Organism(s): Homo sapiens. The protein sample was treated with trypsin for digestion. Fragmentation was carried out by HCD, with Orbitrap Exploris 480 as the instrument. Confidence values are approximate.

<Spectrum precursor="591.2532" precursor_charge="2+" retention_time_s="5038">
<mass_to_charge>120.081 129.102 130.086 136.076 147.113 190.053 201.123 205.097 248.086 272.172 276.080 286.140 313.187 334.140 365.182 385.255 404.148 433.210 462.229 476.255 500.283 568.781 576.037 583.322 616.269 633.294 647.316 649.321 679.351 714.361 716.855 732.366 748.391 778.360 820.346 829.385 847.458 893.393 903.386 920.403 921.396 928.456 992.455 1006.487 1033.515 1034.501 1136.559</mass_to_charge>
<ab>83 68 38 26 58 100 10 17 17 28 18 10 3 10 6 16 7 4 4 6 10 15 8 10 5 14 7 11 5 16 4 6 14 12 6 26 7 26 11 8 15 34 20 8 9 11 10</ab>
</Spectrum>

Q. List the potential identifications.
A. [+42.0106]-M[+15.9949]VDMM[+15.9949]DLPR (0.95)

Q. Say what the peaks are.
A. {"190.053": "b1", "272.172": "y2", "385.255": "y3", "404.148": "b3", "500.283": "y4", "583.322": "y5-CH4SO", "647.316": "y5", "714.361": "y6-CH4SO", "778.360": "y6", "829.385": "y7-CH4SO", "893.393": "y7", "928.456": "y8-CH4SO", "992.455": "y8"}